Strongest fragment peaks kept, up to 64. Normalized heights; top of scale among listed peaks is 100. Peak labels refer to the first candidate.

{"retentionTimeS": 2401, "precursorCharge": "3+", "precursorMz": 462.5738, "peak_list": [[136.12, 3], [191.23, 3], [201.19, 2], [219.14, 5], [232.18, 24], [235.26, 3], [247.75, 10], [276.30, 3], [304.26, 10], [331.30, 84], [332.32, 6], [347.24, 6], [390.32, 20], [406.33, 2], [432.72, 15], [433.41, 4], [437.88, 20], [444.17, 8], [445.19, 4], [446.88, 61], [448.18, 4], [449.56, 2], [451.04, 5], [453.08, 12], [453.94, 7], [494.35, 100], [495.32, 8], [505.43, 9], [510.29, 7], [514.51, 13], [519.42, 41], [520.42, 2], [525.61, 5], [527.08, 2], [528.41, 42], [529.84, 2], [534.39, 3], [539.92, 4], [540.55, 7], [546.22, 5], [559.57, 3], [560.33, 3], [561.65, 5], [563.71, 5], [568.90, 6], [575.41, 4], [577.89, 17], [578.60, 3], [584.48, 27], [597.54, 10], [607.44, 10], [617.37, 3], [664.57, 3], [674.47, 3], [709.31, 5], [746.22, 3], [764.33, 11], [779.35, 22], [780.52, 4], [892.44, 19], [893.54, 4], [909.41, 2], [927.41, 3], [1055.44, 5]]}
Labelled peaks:
232.18  y(2)
331.30  y(3)
494.35  y(4)
247.75  y(4)++
607.44  y(5)
304.26  y(5)++
584.48  y(10)++
219.14  b(2)
347.24  b(3)
779.35  b(7)
390.32  b(7)++
892.44  b(8)
446.88  b(8)++
528.41  b(9)++
577.89  b(10)++
201.19  b(2)-H2O
437.88  b(8)-H2O++
519.42  b(9)-H2O++
597.54  b(11)-H2O++
191.23  a(2)
136.12  imm. Y
495.32  y(4) 13C
780.52  b(7) 13C
893.54  b(8) 13C
Top candidate: AFKTDTDLYVGR
Probability: 99%
Modified residues: none
Chemical formula: C62H96N16O20
Calculated monoisotopic mass: 1384.6987 Da
Error: +0.6 ppm
Intensity explained: 73%
Order not fixed by the main ion series: A1-F2, T4-D7, G11-R12

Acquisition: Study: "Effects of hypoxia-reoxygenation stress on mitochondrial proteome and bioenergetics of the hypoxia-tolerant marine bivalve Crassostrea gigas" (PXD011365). The sample was obtained from Magallana gigas. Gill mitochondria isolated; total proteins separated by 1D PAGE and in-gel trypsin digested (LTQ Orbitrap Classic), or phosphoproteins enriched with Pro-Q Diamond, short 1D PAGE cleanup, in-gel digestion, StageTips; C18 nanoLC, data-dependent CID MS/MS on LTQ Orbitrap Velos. Digestion enzyme: trypsin. The method of fragmentation was CID. Fragment m/z values are accurate only to about 0.5.